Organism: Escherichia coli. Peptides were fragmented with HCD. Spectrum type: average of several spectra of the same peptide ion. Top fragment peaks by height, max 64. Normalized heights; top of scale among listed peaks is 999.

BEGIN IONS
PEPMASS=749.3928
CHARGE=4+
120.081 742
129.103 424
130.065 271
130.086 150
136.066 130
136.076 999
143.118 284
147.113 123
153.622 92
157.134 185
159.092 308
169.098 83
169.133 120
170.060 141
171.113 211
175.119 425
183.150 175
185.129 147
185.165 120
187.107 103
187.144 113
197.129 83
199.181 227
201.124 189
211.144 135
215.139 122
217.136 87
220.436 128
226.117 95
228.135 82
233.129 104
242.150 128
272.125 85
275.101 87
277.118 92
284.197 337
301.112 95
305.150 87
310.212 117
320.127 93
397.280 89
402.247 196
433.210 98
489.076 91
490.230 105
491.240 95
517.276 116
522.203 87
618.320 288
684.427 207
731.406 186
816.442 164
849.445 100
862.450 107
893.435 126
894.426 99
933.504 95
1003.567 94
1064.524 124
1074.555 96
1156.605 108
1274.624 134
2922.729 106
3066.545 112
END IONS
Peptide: GLILIAAN(+0.98)YEQLKPYIDDTMLTDVQR
Match confidence: strong
Runners-up: none
PTMs: deamidation on N8
Elemental formula: C134H216N32O43S
Share of listed intensity explained: 30%
Cleavages seen: 9 of 25
Order not shown by the fragments: G1-L2, I5-T19, V24-Q25
Matched peaks:
| m/z | ion |
|---|---|
| 136.076 | imm Y |
| 143.118 | a2+ |
| 171.113 | b2+ |
| 175.119 | y1+ |
| 284.197 | b3+ |
| 397.280 | b4+ |
| 402.247 | y3+ |
| 517.276 | y4+ |
| 618.320 | y5+ |
| 731.406 | y6+ |
| 862.450 | y7+ |